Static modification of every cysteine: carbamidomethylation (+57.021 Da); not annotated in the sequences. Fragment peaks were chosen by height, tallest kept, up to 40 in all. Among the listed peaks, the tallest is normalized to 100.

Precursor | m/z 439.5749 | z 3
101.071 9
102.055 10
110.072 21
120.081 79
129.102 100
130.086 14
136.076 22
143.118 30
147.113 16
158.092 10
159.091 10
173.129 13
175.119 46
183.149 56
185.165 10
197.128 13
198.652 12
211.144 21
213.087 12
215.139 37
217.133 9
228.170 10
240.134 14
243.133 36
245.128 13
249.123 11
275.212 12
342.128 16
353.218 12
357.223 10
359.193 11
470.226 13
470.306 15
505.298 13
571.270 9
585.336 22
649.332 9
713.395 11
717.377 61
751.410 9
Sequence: IEFPLPDEKTK
ID confidence: very likely, 90%
Modifications: none
Molecular formula: C61H97N13O19
Calculated mass: 1315.7024 Da
Precursor mass error: +0.4 ppm
Bonds covered: 4 of 10
Protein's organism: Homo sapiens
Observed mass: 1315.703 Da
Order not fixed by the main ion series: I1-E2, F3-L5, P6-D7, E8-T10
What each peak is:
101.071 9 n/a
102.055 10 immonium E
110.072 21 n/a
120.081 79 immonium F
129.102 100 y1-H2O
130.086 14 y1-NH3
136.076 22 n/a
143.118 30 n/a
147.113 16 y1
158.092 10 n/a
159.091 10 n/a
173.129 13 n/a
175.119 46 n/a
183.149 56 n/a
185.165 10 n/a
197.128 13 n/a
198.652 12 n/a
211.144 21 n/a
213.087 12 n/a
215.139 37 a2
217.133 9 n/a
228.170 10 n/a
240.134 14 n/a
243.133 36 b2
245.128 13 n/a
249.123 11 n/a
275.212 12 n/a
342.128 16 internal PDE
353.218 12 n/a
357.223 10 n/a
359.193 11 y6(2+)
470.226 13 internal PDEK
470.306 15 n/a
505.298 13 y4
571.270 9 internal PDEKT
585.336 22 n/a
649.332 9 n/a
713.395 11 n/a
717.377 61 y6
751.410 9 n/a

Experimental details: Derived from Homo sapiens. Proteolysis was carried out with trypsin. Ion dissociation was performed by HCD.